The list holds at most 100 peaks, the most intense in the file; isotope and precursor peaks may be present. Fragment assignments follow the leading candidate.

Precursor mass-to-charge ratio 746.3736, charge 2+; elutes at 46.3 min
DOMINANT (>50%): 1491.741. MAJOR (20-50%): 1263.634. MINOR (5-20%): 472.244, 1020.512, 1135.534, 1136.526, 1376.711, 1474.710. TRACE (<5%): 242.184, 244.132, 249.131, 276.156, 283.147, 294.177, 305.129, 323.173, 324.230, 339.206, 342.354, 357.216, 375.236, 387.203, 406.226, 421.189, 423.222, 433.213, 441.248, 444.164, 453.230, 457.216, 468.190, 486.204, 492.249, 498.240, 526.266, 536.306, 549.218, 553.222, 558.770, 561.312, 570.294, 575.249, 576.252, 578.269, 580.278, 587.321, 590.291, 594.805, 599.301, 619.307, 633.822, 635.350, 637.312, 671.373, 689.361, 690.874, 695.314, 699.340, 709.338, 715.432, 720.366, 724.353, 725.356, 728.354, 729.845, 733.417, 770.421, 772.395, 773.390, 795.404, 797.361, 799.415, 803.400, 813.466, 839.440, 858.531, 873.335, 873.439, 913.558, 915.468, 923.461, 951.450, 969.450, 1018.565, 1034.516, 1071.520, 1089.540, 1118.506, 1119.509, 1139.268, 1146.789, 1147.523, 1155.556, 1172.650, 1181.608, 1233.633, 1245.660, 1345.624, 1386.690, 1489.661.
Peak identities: 276.156 = y2; 339.206 = b3-H2O; 357.216 = b3; 423.222 = y3; 472.244 = b4; 492.249 = int. KDFT; 526.266 = b9-H2O++; 570.294 = y4; 619.307 = b5; 720.366 = b6; 772.395 = y6; 803.400 = b7-H2O; 873.439 = y7; 1020.512 = y8; 1118.506 = y9-NH3; 1119.509 = y9-NH3 isotope; 1135.534 = y9; 1263.634 = y10; 1345.624 = b11; 1376.711 = y11; 1491.741 = precursor
Matches: {"DLKDFTTTFFEK": "99%"}
Monoisotopic mass: 1490.7293 Da
Precursor mass error: +2.2 ppm
Matched intensity: 61%
Bonds covered: 10 of 11
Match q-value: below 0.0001
Measured neutral mass: 1490.733 Da
Stretches of unproven order: none

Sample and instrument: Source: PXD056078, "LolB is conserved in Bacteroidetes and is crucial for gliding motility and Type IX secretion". Species sampled: Flavobacterium johnsoniae. The protease used was trypsin. Spectrometer: timsTOF Pro.